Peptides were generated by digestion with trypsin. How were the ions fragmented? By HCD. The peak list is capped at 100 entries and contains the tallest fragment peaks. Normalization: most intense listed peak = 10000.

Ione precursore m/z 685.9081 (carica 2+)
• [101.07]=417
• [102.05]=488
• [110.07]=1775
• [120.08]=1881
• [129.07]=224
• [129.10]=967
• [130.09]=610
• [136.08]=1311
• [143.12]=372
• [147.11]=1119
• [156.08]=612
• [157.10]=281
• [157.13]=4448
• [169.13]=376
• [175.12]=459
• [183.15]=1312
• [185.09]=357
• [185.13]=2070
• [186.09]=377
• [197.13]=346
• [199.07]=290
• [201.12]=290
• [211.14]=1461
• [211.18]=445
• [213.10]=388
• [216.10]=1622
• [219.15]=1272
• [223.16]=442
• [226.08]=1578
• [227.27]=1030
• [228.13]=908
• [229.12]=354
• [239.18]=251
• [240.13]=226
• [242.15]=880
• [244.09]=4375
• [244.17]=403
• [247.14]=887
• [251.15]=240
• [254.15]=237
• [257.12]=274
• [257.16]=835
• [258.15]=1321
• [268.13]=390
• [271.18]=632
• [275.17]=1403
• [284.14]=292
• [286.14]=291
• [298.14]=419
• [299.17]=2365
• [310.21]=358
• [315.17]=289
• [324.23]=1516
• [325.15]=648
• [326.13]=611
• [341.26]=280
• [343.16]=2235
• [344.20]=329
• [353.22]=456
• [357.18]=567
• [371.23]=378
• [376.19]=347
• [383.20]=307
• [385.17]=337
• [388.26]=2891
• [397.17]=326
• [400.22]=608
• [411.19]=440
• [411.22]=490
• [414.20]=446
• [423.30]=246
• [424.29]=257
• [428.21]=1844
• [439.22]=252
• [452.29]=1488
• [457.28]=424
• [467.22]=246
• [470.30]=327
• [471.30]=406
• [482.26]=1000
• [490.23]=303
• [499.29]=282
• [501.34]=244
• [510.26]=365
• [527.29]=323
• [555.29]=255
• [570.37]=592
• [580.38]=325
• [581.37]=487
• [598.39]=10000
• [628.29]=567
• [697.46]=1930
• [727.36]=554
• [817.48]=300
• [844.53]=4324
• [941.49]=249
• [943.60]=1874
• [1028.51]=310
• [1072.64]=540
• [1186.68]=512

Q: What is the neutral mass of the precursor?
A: Take the m/z, subtract 1.00728, multiply what remains by 2, and you get 1369.802 Da.

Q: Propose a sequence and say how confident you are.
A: ALNEVFVPILQK
Match confidence: 0.99
Not ruled out: none

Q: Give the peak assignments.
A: y1 at 147.11; y2 at 275.17; y3 at 388.26; y4 at 501.34; y5 at 598.39; y6 at 697.46; y7 at 844.53; y8 at 943.60; y9 at 1072.64; y10 at 1186.68; b2 at 185.13; b3 at 299.17; b4 at 428.21; b5 at 527.29; y1-H2O at 129.10; y1-NH3 at 130.09; y2-H2O at 257.16; y2-NH3 at 258.15; y3-NH3 at 371.23; y5-NH3 at 581.37; b4-NH3 at 411.19; b5-NH3 at 510.26; a2 at 157.13; a3 at 271.18; a4 at 400.22; a5 at 499.29; internal-VP-CO at 169.13; internal-PI-CO at 183.15; internal-VP at 197.13; internal-EV-CO at 201.12; internal-PI at 211.14; internal-NE-CO at 216.10; internal-VF-CO at 219.15; internal-NE-H2O at 226.08; internal-LN at 228.13; internal-EV at 229.12; internal-LQ at 242.15; internal-NE at 244.09; internal-VF at 247.14; internal-VPI at 310.21; internal-PIL at 324.23; internal-NEV-H2O at 325.15; internal-NEV at 343.16; internal-FVP at 344.20; internal-LNE at 357.18; internal-EVF at 376.19; internal-VPIL at 423.30; internal-PILQ at 452.29; internal-FVPI at 457.28; internal-NEVF at 490.23; Imm-Q at 101.07; Imm-E at 102.05; Imm-F at 120.08

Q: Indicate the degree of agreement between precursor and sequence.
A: Theoretical m/z = 685.9057, thus error = +3.4 ppm.